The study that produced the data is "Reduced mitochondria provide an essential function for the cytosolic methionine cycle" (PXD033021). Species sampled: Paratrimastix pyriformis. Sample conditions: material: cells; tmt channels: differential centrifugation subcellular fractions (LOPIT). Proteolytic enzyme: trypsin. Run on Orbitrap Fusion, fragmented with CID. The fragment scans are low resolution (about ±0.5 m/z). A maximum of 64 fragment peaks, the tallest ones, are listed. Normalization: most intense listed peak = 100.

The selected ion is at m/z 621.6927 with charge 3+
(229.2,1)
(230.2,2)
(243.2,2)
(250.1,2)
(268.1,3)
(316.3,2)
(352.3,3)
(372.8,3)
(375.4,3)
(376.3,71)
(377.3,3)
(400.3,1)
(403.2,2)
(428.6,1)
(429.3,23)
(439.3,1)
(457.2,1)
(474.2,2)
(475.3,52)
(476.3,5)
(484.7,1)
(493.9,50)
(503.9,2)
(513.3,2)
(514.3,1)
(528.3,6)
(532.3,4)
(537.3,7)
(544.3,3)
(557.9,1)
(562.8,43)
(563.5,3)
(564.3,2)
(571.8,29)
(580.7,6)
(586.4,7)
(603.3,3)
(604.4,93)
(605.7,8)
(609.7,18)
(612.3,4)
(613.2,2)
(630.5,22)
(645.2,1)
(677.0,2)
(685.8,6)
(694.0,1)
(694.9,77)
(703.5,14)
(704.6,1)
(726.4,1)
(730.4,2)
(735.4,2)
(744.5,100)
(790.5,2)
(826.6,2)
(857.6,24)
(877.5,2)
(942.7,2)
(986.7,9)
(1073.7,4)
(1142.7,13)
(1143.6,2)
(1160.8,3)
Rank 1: (+229.16)-WQSLIESSVEVK(+229.16) (prob. 99%)
PTMs: a TMT 6/10/11-plex tag on the N-terminus and a TMT 6/10/11-plex tag on K12 | Theoretical neutral mass: 1862.0555 Da | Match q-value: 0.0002 | From protein: Small ribosomal subunit protein eS1 (PAPYR_7899, A0ABQ9YMN6) | Protein positions: 118-129 | Protein's organism: Paratrimastix pyriformis | Precursor neutral mass: 1862.056 Da | Order not shown by the fragments: W1-Q2, S3-I5
Fragment assignments: 352.3 (y4++) | 376.3 (y1) | 377.3 (y1 isotope) | 429.3 (b5++) | 475.3 (y2) | 476.3 (y2 isotope) | 493.9 (b6++) | 503.9 (y7++) | 537.3 (b7++) | 544.3 (b2) | 571.8 (b8-H2O++) | 586.4 (y3-H2O) | 604.4 (y3) | 630.5 (b9++) | 694.9 (b10++) | 703.5 (y4) | 704.6 (y4 isotope) | 744.5 (b4 or b11++) | 790.5 (y5) | 857.6 (b5) | 986.7 (b6) | 1073.7 (b7) | 1142.7 (b8-H2O) | 1160.8 (b8)